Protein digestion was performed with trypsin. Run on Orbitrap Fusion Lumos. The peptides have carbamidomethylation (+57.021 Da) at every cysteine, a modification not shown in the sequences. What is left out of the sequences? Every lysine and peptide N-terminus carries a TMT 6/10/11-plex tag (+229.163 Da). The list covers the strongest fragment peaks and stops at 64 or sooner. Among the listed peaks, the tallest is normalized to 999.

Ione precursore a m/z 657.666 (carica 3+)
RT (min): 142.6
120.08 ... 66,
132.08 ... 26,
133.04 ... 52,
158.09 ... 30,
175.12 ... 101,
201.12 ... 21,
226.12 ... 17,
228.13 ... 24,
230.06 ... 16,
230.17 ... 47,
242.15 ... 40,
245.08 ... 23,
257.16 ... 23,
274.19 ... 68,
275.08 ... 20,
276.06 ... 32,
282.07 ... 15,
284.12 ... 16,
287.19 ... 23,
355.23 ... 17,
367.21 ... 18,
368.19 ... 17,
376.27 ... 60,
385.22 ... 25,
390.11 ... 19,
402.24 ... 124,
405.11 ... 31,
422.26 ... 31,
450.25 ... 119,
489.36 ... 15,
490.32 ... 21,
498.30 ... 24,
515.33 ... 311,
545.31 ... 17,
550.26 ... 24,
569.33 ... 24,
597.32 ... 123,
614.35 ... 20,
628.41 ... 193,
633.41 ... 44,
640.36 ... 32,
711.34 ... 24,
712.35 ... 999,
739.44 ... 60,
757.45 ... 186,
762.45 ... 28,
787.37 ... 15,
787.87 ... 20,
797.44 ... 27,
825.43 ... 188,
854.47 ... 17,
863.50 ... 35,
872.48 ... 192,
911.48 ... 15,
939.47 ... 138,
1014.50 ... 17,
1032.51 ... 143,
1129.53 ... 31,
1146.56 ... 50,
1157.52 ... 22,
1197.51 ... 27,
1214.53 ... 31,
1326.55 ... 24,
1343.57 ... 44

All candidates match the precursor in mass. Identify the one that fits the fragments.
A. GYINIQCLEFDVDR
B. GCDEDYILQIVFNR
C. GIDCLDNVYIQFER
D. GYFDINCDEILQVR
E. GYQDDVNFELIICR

D.

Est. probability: 99%
Annotated peaks:
120.08: immonium F
133.04: immonium C(cam)
158.09: y1-NH3
175.12: y1
228.13: IN internal
230.17: intact tag
242.15: LQ internal
245.08: DE internal
257.16: y2-NH3
274.19: y2
275.08: NC internal
276.06: CD internal
287.19: b1
355.23: ILQ internal
385.22: y3-NH3
390.11: NCD internal
402.24: y3
405.11: CDE internal
422.26: a2
450.25: b2
498.30: y4-NH3
515.33: y4
569.33: a3
597.32: b3
628.41: y5
712.35: b4
739.44: y6-H2O
757.45: y6
797.44: a5
825.43: b5
854.47: y7-H2O
872.48: y7
911.48: a6
939.47: b6
1014.50: y8-H2O
1032.51: y8
1129.53: y9-NH3
1146.56: y9
1197.51: b8-NH3
1214.53: b8
1326.55: b9-NH3
1343.57: b9